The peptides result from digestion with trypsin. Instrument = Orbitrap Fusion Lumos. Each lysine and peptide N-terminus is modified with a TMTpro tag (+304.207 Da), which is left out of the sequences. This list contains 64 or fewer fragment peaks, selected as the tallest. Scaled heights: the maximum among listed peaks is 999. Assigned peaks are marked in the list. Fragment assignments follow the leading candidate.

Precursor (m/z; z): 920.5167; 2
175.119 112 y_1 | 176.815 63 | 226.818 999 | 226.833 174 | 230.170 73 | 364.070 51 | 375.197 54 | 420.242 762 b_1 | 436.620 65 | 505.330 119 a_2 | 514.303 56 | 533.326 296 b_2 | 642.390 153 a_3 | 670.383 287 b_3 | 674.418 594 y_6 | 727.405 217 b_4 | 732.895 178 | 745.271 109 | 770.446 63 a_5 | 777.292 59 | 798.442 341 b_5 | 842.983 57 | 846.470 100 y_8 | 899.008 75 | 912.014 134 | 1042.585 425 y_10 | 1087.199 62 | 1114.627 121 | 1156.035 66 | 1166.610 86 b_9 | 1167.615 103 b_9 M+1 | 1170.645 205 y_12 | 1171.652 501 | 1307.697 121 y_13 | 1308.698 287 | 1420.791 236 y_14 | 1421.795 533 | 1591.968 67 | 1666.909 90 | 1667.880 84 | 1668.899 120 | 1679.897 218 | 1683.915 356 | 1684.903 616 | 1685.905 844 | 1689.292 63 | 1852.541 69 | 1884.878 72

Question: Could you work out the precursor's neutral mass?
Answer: It is 1839.019 Da, since (m/z − 1.00728) × 2 gives that value.

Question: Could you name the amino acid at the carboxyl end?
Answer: Arginine, i.e. R.

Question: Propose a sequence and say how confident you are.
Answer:
#1 DIHGAPVGDTLTLAR, high, 99%

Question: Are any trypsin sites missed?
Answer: No.

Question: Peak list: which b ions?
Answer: b1, b2, b3, b4, b5 and b9.